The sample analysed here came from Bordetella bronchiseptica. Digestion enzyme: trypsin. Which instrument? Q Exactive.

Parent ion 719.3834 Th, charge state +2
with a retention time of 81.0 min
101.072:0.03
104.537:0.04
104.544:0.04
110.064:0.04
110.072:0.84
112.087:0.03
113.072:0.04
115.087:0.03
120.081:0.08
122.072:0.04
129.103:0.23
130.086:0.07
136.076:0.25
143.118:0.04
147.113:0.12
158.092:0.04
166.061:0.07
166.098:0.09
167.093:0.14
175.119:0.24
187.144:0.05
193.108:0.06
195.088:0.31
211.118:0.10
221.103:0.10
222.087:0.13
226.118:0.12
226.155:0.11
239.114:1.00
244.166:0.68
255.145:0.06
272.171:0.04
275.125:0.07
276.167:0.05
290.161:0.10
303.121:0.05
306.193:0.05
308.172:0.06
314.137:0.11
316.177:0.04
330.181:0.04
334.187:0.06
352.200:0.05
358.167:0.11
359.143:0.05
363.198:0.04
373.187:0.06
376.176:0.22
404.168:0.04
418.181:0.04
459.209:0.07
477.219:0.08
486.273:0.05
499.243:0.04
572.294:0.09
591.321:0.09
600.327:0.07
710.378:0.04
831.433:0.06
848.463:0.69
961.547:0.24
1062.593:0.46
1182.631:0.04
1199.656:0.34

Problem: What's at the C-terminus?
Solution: R, that is, arginine.

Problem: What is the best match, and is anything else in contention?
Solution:
1. THHTLPQFISTR (99%)

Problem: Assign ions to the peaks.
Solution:
101.072 Imm-Q
110.072 Imm-H
112.087 Imm-R-NH3
120.081 Imm-F
158.092 y1-NH3
175.119 y1
211.118 a2
221.103 b2-H2O
226.118 internal PQ
239.114 b2
275.125 internal HH
276.167 y2
334.187 internal HTL-H2O
352.200 internal HTL
363.198 y3
373.187 internal PQF
376.176 b3
459.209 b4-H2O
477.219 b4
486.273 internal LPQF
572.294 b5-H2O
591.321 y10-H2O²⁺
600.327 y10²⁺
710.378 p-H2O²⁺
831.433 y7-NH3
848.463 y7
961.547 y8
1062.593 y9
1182.631 y10-NH3
1199.656 y10